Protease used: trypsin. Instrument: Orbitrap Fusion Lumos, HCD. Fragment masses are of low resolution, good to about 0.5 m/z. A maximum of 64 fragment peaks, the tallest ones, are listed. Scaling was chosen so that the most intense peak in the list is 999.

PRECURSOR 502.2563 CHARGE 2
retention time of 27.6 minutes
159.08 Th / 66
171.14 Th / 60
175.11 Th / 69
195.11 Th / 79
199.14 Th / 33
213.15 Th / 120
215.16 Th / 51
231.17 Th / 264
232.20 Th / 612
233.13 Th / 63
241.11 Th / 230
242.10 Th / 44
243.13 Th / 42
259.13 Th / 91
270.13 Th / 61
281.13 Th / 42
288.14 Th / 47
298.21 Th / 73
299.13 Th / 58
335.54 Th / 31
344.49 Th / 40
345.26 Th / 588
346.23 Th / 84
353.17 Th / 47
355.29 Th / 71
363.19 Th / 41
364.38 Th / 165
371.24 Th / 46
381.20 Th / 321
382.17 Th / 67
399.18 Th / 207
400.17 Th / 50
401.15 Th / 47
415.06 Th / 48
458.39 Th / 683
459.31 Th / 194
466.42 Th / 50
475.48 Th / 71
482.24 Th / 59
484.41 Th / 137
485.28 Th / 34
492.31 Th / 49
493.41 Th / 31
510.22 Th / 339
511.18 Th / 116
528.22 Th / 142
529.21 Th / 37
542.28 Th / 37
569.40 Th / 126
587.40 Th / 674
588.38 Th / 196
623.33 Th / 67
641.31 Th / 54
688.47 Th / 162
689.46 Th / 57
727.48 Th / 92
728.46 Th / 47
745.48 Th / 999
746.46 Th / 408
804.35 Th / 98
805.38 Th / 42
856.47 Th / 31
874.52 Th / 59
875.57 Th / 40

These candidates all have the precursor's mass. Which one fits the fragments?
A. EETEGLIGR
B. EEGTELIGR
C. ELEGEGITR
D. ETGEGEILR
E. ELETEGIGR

B
Matched b and y ions per candidate: 7 for A, 10 for B, 6 for C, 6 for D and 6 for E.

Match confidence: very high
Peak identities:
745.48: y7
458.39: y4
587.40: y5
232.20: y2
345.26: y3
746.46: y7 13C
231.17: a2
241.11: b2-H2O
399.18: b4-H2O
588.38: y5 13C
459.31: y4 13C
364.38: y7-H2O^2
688.47: y6
528.22: b5-H2O
569.40: y5-H2O
727.48: y7-H2O
259.13: b2
298.21: b3-H2O
175.11: y1
874.52: y8
689.46: y6 13C
641.31: b6-H2O
215.16: y2-NH3
400.17: b4-H2O 13C
288.14: a3
875.57: y8 13C
529.21: b5-H2O 13C
856.47: y8-H2O